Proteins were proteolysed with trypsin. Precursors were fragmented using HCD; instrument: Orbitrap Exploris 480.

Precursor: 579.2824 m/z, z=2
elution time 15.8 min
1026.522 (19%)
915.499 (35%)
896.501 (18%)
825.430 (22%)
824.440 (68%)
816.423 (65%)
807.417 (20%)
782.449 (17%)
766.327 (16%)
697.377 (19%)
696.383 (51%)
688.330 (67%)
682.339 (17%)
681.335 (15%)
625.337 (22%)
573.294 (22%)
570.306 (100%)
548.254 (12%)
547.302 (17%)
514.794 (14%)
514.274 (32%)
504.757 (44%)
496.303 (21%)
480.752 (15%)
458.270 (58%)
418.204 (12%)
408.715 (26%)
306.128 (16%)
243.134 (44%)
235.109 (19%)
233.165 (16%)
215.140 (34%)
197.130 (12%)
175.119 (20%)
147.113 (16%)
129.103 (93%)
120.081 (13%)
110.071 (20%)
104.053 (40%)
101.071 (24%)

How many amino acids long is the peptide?
It contains 9 residues.

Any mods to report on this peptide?
Yes. To report: oxidation on M1.

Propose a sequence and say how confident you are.
M[+15.9949]WQAEAHIR
Confidence: confident

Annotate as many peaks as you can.
101.071 imm Q | 104.053 imm M | 110.071 imm H | 175.119 y1 | 306.128 a2 | 496.303 y4 | 625.337 y5 | 696.383 y6 | 807.417 y7-NH3 | 824.440 y7